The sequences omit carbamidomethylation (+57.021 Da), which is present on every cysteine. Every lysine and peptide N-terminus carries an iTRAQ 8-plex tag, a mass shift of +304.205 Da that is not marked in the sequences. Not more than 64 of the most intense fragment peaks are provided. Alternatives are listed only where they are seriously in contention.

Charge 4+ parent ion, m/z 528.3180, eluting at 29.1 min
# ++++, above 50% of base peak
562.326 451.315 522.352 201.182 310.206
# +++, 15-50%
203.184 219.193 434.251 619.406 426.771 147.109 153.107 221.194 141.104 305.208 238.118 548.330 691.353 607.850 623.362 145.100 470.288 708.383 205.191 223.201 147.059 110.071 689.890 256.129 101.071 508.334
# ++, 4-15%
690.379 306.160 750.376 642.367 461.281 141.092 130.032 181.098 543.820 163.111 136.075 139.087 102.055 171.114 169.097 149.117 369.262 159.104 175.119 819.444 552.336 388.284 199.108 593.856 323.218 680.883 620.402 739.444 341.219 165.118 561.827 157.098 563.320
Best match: EQEKPTGLPAK (very strong)
Mods: only the fixed ones | Monoisotopic mass: 2109.2562 Da | Precursor mass error: -6.3 ppm | Matched intensity: 37% | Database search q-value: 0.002
Peak identities: 451.315 is y1 +K, 522.352 is y2 +A, 619.406 is y3 +P, 310.206 is y3++, 434.251 is b1 +E, 691.353 is b3 +QE, 562.326 is b4++ +K, 689.890 is b7++ +PTG, 680.883 is b7-H2O++, 238.118 is int PTG-H2O, 256.129 is int PTG, 101.071 is imm(Q), 102.055 is imm(E), 305.208 is tag ion

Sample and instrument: The sample was taken from Capra hircus. Recorded for this sample: strain: Anhui white goat; material: ovary; itraq mix: prepubertal and pubertal ovaries. enzyme=trypsin. What were the spectra measured on? Q Exactive HF.